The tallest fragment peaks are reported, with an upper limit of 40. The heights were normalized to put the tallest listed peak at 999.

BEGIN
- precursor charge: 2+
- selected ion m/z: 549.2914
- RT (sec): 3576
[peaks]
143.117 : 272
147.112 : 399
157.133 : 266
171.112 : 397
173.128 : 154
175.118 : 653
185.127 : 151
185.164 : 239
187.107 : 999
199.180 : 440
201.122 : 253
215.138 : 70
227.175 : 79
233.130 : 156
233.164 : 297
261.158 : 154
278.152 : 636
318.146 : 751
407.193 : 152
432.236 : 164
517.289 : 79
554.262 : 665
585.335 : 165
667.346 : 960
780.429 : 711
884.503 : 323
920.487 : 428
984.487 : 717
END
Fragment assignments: 667.346 y5 | 318.146 b3 | 984.487 y8 | 780.429 y6 | 554.262 y4 | 278.152 y2 | 199.180 internal-IL-CO | 920.487 y8-CH4SO | 147.112 y1 | 171.112 b2 | 233.164 internal-LF-CO | 143.117 a2 | 261.158 internal-LF | 407.193 y3 | 517.289 precursor-CH4SO^2+ | 227.175 internal-IL
Candidate: LGM(+15.99)ILFEMK, 99%
Modifications: oxidation on M3 | Mass error: +2.0 ppm | Explained intensity: 67% | Precursor neutral mass: 1096.568 Da

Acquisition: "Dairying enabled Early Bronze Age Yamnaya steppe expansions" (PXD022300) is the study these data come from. Conditions of this sample: organism: Homo sapiens; material: dental calculus (ancient). Peptides were generated by digestion with trypsin. The spectra were recorded on Q Exactive HF.